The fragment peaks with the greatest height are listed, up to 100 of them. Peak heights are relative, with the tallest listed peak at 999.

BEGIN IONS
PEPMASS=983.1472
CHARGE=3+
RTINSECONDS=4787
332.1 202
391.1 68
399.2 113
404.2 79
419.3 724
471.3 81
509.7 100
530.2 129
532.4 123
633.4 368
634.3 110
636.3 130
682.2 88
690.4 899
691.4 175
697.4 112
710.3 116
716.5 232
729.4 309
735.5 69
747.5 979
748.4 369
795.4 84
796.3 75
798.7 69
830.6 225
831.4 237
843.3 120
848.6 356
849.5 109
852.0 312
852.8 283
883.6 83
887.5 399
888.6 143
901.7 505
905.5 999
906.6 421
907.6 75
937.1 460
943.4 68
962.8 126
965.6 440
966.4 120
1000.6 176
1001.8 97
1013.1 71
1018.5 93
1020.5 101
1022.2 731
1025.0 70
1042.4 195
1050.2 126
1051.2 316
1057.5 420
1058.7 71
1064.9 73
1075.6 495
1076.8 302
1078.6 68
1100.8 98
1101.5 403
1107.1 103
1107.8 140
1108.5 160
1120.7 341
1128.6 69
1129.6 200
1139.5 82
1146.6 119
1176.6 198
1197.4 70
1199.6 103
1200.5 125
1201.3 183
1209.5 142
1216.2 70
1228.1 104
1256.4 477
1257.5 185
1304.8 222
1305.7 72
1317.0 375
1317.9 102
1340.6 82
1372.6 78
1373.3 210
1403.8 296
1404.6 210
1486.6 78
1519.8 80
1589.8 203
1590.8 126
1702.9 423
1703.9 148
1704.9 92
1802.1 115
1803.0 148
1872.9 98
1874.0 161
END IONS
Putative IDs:
  TGEEIWDDTEGAVDAIVAGIGTGGTISGAGK | 0.99
Calculated monoisotopic mass: 2946.4094 Da
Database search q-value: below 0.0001
From protein: Cysteine synthase (H641_03205, U1FCR7)
Protein positions: 159-189
Protein's organism: Cutibacterium granulosum
Measured neutral mass: 2946.420 Da
Annotation: 332.1 -> y4, 399.2 -> b4-H2O, 419.3 -> y5, 530.2 -> b5, 532.4 -> y6, 633.4 -> y7, 634.3 -> y7 isotope, 690.4 -> y8, 691.4 -> y8 isotope, 716.5 -> b6, 747.5 -> y9, 748.4 -> y9 isotope, 795.4 -> b15^2, 830.6 -> y10-H2O, 831.4 -> b7, 848.6 -> y10, 849.5 -> y10 isotope, 852.0 -> b16^2, 901.7 -> b17^2, 905.5 -> y11, 906.6 -> y11 isotope, 937.1 -> b18^2, 965.6 -> b19^2, 1000.6 -> y12-H2O, 1013.1 -> b20-H2O^2, 1018.5 -> y12, 1022.2 -> b20^2, 1075.6 -> y13, 1076.8 -> y13 isotope, 1101.5 -> b22^2, 1107.8 -> y25-H2O^2, 1120.7 -> b23-H2O^2, 1128.6 -> y14-H2O, 1129.6 -> b23^2 or y14-NH3, 1146.6 -> y14, 1176.6 -> b10, 1199.6 -> b25-H2O^2, 1209.5 -> y26^2, 1256.4 -> b26-H2O^2, 1372.6 -> b29^2, 1403.8 -> b13, 1404.6 -> b13 isotope, 1589.8 -> b15, 1590.8 -> b15 isotope, 1702.9 -> b16, 1703.9 -> b16 isotope, 1802.1 -> b17, 1803.0 -> b17 isotope, 1872.9 -> b18

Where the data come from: The sample comes from Cutibacterium granulosum DSM 20700. Proteolysis was carried out with trypsin. The mass spectrometer used was Orbitrap Fusion Lumos, with CID as the fragmentation method. Expect fragment mass errors of up to 0.5 m/z.